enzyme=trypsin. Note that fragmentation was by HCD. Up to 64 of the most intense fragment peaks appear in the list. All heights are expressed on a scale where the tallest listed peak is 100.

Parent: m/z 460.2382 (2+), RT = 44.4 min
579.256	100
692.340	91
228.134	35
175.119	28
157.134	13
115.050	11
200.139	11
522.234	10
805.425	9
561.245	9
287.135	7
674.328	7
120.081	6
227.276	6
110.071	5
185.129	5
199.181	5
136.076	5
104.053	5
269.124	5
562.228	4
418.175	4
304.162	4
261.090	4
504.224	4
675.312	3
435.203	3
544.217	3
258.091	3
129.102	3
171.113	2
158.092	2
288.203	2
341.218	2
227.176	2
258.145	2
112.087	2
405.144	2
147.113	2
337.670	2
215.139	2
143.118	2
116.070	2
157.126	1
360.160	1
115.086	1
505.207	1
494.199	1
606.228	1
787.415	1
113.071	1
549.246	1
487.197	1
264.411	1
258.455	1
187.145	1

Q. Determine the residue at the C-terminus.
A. Arginine (R).

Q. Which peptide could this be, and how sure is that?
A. [+43.0058]-AILGSMER
Conf.: 0.90

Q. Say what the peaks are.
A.
y1	175.12
y2	304.16
y3	435.20
y4	522.23
y5	579.26
y6	692.34
y7	805.43
b1	115.05
b2	228.13
b3	341.22
y1-NH3	158.09
y2-NH3	287.14
y3-NH3	418.18
y4-H2O	504.22
y4-NH3	505.21
y5-H2O	561.25
y5-NH3	562.23
y6-H2O	674.33
y6-NH3	675.31
y6-H2O++	337.67
y7-H2O	787.42
a2	200.14
internal LG-CO	143.12
internal LG	171.11
internal IL-CO	199.18
internal IL	227.18
internal LGS	258.15
internal ME	261.09
internal GSME	405.14
imm M	104.05
imm R-NH3	112.09

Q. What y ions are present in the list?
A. y1, y2, y3, y4, y5, y6 and y7.

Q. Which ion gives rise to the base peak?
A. The ion y5 gives the peak at m/z 579.256; it corresponds to the last 5 residues (GSMER), charge 1+.